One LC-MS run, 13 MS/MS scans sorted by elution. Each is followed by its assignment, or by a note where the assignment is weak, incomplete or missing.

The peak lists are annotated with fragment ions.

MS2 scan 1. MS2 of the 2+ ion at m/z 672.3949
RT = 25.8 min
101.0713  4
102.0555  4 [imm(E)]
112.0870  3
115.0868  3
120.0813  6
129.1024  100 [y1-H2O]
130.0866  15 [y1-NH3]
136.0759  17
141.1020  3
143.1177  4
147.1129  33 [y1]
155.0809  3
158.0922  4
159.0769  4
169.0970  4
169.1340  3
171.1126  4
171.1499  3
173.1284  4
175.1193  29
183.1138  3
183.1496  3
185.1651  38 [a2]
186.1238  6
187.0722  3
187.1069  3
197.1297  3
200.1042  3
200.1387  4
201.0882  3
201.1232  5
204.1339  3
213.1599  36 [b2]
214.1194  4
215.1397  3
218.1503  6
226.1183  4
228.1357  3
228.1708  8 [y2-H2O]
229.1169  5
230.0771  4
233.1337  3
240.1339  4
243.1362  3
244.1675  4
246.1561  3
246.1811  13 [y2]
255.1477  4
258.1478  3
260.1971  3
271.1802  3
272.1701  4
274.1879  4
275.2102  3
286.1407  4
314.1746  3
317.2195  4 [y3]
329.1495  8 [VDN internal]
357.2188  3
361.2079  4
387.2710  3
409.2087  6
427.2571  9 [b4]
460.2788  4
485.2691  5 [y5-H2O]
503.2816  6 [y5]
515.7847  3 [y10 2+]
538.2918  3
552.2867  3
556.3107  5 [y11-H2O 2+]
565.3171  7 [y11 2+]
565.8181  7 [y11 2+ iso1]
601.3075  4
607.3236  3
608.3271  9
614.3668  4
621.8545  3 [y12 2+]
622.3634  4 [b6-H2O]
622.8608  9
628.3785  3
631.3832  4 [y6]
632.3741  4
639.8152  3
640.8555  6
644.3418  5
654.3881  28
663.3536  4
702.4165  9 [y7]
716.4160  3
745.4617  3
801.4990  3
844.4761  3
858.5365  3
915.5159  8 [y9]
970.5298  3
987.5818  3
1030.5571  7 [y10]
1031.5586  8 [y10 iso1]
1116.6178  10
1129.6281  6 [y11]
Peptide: VLVDNVAKGEAVK via the M+2 peak - confident
PTMs: none

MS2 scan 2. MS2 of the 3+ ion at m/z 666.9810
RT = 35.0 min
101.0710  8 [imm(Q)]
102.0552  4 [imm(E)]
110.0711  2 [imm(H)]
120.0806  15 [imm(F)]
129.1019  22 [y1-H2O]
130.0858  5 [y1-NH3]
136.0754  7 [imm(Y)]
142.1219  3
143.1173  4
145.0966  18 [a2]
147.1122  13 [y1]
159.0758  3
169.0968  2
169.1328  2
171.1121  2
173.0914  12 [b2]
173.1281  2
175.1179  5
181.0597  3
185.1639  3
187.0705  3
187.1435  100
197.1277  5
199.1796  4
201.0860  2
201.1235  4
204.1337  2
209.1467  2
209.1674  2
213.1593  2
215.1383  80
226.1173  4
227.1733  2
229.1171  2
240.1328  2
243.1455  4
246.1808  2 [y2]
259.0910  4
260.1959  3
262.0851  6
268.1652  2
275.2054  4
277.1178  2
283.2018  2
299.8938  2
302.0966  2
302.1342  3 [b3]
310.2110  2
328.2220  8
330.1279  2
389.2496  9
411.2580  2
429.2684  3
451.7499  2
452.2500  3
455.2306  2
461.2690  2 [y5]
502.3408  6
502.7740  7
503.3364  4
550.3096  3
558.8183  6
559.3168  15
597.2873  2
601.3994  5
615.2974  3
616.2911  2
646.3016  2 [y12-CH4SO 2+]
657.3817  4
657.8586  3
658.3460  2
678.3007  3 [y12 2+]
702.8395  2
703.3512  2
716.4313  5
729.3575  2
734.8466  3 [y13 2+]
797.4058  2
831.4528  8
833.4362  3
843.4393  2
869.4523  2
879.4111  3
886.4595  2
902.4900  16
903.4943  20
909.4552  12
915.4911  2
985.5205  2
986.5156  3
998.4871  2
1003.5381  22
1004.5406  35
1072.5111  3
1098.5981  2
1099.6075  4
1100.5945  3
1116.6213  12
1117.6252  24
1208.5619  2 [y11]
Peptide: TAEEVLM(ox)GDHQFYGGTVK via the M+1 peak - fairly confident
PTMs: oxidation on M7

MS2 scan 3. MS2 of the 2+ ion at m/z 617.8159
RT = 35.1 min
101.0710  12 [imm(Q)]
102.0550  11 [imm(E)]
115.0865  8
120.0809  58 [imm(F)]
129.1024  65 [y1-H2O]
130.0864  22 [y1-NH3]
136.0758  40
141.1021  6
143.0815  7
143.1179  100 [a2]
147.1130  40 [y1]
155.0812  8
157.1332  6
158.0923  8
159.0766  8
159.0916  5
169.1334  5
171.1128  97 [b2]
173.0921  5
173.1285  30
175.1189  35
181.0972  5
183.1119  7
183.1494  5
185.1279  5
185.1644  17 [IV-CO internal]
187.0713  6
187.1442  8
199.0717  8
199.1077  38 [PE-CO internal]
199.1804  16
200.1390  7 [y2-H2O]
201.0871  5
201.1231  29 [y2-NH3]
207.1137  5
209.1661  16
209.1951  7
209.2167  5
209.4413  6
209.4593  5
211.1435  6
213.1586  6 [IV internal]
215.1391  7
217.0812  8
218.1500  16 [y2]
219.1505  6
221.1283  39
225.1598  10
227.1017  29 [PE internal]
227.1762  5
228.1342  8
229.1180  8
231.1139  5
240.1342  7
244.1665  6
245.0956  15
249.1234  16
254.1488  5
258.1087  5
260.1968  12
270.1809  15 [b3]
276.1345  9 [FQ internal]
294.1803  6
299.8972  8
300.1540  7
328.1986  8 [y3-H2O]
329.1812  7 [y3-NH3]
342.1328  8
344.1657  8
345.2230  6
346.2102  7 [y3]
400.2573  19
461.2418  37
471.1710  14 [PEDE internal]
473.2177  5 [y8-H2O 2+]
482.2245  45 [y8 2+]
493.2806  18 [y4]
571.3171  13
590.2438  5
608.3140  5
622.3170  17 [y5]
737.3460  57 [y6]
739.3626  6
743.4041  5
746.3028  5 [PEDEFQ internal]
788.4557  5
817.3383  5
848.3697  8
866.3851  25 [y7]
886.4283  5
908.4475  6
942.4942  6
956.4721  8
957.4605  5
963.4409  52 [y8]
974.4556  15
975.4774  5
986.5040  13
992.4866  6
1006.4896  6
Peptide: GIVPEDEFQAK via the M+2 peak - confident
PTMs: none

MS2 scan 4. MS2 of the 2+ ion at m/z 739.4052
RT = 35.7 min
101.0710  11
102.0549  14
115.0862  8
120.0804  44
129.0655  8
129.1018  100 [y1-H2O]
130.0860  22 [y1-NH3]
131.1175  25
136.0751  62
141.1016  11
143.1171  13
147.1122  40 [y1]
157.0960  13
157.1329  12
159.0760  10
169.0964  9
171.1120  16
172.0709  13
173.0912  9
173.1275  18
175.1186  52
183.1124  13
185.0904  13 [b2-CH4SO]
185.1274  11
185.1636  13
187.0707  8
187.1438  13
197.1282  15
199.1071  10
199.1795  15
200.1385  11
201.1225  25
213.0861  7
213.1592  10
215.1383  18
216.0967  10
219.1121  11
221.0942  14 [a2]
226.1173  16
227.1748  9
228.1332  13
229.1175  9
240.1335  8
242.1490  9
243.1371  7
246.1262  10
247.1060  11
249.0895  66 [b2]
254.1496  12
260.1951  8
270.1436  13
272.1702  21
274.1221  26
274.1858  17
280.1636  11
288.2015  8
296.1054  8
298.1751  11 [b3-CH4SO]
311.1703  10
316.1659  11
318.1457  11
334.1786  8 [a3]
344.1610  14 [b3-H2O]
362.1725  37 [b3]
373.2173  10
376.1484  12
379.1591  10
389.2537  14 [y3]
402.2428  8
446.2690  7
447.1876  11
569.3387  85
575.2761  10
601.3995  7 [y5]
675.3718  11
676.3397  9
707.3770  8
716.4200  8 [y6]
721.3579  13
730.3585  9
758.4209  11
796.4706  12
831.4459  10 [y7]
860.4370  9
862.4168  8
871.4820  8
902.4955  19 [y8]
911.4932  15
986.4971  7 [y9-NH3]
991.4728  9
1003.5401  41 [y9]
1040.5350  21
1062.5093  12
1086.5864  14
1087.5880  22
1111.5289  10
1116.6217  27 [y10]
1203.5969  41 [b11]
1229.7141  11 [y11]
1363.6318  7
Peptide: M(ox)TLLTADDVLNKK - confident
PTMs: oxidation on M1

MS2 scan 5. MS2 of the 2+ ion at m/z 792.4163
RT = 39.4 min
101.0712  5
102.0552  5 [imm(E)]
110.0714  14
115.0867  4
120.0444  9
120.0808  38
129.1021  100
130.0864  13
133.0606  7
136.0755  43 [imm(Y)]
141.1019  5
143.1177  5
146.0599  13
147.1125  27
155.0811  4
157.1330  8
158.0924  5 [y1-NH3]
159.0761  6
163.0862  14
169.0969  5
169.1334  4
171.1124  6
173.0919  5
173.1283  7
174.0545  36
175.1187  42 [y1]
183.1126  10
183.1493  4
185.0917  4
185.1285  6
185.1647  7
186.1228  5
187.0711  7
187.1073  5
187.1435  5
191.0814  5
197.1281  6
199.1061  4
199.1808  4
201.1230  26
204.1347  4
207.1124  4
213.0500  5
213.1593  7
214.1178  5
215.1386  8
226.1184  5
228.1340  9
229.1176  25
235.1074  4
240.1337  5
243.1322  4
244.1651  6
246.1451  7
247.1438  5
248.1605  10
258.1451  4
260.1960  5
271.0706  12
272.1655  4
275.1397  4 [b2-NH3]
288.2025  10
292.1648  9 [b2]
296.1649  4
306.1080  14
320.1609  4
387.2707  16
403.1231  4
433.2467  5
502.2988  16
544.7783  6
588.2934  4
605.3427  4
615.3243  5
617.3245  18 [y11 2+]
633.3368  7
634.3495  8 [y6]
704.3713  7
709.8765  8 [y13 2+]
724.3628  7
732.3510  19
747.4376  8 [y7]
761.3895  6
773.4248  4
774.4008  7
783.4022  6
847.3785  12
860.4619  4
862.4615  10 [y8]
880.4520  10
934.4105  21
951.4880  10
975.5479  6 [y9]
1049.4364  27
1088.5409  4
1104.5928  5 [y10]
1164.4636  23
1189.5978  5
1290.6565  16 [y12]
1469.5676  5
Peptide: YKGEEIDLTSITGR via the M+2 peak - confident
PTMs: none

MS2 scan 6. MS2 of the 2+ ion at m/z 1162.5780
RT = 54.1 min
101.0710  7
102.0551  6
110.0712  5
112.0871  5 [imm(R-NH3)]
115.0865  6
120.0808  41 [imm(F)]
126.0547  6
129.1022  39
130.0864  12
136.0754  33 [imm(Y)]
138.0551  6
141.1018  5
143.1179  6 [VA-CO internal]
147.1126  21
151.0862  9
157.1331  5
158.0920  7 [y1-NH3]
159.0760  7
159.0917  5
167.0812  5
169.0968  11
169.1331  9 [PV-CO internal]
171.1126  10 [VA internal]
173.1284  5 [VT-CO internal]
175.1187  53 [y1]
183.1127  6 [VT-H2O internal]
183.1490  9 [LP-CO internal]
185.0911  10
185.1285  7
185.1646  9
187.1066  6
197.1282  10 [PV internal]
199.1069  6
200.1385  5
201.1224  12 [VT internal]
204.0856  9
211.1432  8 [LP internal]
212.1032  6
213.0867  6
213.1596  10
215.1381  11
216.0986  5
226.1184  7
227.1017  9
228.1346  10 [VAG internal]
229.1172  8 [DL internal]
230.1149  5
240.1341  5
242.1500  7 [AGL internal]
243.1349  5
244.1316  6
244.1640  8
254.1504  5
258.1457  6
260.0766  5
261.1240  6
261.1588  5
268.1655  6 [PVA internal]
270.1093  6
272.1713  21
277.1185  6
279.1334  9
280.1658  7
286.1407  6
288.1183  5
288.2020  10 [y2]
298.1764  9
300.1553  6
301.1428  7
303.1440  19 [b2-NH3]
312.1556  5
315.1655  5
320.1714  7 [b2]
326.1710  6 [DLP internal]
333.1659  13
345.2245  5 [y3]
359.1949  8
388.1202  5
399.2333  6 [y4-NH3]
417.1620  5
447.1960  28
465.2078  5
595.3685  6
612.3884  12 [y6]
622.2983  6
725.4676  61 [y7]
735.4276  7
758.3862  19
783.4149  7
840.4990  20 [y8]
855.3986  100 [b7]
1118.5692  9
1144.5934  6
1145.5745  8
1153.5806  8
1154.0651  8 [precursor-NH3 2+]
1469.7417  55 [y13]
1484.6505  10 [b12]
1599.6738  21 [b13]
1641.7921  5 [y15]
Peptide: YRVTYGN(deam)GFFYDDLPVAGLR - confident
PTMs: deamidation on N7

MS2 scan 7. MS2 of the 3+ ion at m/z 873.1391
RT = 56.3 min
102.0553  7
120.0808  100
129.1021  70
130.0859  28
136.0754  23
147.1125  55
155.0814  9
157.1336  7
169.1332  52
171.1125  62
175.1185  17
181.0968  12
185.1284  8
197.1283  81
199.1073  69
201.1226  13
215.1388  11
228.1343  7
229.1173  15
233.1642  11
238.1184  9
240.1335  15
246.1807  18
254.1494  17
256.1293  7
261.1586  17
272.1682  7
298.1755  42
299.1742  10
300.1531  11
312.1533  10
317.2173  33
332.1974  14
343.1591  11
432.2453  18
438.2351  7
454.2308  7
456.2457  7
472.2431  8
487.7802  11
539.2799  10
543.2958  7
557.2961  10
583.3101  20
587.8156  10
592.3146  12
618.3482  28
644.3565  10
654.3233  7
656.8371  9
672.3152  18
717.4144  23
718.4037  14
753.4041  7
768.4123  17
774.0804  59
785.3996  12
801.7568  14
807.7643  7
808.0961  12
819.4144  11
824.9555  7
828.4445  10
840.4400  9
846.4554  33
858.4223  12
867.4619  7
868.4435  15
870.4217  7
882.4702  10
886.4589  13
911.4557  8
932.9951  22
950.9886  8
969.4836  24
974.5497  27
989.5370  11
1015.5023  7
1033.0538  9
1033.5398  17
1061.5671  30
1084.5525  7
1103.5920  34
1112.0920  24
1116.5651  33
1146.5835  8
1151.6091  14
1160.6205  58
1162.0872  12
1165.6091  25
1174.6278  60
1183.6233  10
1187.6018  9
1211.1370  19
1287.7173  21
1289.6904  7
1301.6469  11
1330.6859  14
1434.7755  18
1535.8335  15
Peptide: none found

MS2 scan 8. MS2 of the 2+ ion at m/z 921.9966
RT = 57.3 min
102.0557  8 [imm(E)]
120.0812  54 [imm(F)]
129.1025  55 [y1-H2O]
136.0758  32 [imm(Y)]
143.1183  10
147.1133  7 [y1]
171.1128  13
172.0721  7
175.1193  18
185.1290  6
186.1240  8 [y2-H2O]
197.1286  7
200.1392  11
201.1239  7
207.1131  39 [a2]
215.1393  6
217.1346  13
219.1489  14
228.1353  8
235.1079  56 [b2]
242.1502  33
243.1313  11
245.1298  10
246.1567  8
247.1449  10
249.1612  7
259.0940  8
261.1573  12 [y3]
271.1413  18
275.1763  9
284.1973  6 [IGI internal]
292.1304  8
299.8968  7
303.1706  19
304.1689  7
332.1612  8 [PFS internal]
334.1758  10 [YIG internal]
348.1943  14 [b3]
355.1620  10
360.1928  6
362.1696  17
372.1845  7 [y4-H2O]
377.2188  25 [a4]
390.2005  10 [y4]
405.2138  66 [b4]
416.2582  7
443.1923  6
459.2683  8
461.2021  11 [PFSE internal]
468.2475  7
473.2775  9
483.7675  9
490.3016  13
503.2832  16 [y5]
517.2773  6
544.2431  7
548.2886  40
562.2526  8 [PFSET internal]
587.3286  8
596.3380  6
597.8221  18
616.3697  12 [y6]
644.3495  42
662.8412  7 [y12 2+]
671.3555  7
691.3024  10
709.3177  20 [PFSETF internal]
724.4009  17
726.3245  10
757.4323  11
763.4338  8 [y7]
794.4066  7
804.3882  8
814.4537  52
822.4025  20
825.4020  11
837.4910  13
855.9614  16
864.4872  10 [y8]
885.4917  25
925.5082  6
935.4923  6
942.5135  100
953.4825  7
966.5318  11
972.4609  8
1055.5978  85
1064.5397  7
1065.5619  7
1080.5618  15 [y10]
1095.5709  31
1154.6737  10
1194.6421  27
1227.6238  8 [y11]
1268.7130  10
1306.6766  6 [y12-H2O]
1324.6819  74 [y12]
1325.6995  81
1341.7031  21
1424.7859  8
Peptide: AYIGIPFSETFILEGGK via the M+1 peak - confident
PTMs: none

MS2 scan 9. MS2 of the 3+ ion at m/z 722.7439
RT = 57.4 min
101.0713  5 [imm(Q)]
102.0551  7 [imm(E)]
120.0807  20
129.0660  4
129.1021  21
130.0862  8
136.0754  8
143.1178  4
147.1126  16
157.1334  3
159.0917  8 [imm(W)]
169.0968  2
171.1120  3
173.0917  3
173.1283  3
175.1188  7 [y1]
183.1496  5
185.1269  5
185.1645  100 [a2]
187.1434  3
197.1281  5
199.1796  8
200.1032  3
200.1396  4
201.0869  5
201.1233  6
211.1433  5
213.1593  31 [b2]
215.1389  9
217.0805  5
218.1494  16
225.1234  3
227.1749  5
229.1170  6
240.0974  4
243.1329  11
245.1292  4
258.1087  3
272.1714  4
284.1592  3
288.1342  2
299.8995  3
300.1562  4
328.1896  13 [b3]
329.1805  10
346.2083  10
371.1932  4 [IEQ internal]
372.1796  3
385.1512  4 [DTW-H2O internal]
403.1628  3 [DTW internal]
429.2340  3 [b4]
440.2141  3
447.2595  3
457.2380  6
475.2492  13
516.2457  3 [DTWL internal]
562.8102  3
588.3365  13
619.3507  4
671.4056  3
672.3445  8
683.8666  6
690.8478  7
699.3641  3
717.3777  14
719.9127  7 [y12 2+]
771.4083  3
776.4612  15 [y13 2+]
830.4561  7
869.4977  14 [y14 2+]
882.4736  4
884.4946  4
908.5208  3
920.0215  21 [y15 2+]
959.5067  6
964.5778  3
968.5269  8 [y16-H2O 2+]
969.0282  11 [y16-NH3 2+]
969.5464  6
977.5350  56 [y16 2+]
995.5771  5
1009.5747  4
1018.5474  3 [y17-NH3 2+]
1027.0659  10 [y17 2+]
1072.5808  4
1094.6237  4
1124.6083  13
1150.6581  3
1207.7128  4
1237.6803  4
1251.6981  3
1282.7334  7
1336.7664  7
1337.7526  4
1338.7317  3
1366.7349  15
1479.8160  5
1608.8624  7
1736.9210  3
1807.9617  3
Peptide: LVDTWLKPLLEIEIEQAR - fairly confident
PTMs: none

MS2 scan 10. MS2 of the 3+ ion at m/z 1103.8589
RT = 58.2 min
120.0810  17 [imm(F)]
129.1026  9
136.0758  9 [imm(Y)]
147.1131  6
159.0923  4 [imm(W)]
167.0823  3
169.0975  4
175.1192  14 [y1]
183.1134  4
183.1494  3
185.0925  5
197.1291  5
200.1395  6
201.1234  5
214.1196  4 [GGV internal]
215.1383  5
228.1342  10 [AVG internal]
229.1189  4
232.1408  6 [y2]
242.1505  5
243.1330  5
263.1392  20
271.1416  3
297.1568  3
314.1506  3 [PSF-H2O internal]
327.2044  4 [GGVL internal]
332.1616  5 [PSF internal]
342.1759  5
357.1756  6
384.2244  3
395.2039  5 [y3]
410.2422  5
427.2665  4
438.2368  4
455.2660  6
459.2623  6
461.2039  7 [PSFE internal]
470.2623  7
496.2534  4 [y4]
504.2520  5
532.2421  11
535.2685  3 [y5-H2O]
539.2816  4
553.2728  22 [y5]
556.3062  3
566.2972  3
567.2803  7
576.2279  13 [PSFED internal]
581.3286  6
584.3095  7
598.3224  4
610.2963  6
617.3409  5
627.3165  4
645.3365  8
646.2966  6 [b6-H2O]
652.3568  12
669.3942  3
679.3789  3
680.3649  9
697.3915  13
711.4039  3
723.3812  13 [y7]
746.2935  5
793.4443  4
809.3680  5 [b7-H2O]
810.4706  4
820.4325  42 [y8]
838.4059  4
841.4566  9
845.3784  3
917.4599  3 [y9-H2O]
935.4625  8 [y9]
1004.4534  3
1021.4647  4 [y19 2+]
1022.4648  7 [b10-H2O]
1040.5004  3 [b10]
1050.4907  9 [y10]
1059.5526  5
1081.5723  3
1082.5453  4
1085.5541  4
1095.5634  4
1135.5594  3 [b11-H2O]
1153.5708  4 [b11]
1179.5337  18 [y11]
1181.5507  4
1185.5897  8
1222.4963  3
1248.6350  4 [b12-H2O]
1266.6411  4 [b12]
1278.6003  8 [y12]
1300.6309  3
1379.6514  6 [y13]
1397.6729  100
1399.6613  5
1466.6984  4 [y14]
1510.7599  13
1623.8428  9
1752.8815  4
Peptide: GATFTWYGGVLIPSFEDSTVEDDPAVGTYGR via the M+2 peak - confident
PTMs: none

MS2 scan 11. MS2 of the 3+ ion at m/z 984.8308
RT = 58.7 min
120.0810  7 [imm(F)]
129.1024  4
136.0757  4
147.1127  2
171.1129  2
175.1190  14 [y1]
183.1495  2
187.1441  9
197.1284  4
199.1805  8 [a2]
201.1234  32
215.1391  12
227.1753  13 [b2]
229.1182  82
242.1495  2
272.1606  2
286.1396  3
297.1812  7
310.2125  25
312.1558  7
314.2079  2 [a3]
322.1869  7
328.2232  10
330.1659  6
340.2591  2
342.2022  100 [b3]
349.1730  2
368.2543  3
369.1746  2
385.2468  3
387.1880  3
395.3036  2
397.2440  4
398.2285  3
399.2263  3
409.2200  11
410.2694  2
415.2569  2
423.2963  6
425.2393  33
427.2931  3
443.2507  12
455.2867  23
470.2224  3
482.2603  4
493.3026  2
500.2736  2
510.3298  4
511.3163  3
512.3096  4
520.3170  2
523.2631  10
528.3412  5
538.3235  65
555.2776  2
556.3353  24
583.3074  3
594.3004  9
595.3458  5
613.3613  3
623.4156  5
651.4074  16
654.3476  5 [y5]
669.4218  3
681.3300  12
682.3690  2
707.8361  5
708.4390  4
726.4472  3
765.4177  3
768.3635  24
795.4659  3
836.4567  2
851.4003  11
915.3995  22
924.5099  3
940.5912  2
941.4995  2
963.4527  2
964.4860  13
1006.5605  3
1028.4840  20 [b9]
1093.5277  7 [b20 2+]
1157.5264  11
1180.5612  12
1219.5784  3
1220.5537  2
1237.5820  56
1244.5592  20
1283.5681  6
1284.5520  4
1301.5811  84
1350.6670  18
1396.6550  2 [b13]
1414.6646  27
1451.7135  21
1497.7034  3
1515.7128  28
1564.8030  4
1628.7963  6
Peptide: LIDDTSHVM(ox)TPIGDDIFAIDLGHRER - doubtful

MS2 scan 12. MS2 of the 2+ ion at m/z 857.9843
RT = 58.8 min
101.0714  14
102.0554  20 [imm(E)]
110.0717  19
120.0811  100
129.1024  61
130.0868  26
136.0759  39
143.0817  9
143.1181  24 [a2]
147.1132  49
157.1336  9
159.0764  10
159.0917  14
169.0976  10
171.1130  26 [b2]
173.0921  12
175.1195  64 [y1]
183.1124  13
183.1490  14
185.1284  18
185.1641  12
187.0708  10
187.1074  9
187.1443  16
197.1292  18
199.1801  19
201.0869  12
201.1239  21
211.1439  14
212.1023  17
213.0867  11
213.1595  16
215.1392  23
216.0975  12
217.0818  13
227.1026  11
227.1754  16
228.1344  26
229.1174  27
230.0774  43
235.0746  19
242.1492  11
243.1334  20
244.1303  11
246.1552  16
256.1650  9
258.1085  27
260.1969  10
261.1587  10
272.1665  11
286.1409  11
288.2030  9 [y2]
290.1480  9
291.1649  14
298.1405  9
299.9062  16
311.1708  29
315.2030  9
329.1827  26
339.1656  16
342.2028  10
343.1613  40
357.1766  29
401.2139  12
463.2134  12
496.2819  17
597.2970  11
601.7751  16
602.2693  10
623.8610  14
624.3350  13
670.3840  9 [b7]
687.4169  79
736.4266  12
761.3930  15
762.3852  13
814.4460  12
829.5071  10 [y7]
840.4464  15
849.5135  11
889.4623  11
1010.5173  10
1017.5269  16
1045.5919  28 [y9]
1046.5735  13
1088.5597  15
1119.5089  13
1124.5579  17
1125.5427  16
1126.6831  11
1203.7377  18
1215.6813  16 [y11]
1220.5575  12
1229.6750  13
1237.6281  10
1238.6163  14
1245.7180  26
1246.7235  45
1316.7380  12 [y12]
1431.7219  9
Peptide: GLLDTGITN(deam)ISVELLR - tentative

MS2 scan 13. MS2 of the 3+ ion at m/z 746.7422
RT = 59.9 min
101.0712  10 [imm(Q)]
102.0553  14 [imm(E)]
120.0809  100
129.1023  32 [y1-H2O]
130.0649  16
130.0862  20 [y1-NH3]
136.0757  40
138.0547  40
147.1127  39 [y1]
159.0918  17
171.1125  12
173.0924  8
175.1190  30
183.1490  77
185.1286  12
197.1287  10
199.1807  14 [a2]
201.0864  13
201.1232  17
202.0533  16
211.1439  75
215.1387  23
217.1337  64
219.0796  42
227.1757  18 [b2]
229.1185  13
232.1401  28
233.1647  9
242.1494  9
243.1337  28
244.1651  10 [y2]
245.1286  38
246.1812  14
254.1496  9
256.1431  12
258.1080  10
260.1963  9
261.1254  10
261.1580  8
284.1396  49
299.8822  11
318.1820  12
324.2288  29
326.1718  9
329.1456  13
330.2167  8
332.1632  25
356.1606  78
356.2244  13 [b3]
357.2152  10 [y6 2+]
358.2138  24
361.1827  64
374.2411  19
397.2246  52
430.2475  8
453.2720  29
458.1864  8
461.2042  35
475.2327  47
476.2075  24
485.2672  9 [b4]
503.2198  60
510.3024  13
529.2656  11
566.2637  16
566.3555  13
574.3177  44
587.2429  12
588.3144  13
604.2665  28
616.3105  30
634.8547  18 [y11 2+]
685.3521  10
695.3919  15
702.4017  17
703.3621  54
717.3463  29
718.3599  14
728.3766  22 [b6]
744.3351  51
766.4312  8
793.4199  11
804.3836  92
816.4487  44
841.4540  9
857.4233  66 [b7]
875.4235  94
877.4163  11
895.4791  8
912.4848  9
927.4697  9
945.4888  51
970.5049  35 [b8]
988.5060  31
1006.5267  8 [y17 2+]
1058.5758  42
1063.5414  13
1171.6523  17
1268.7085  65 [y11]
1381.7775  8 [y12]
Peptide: ILEEN(deam)KELENALKN(deam)IQLPK - doubtful; ILEEN(deam)KELEN(deam)ALKNIQLPK - doubtful; ILEEN(deam)KELENALKNIQ(deam)LPK - doubtful

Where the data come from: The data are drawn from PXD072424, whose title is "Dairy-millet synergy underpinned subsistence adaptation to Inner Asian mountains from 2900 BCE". Sample conditions: organism: Homo sapiens; material: dental calculus; extract: EDTA demineralization, FASP tryptic digest. Peptides were generated by digestion with trypsin. Mass spectrometer used: Q Exactive HF.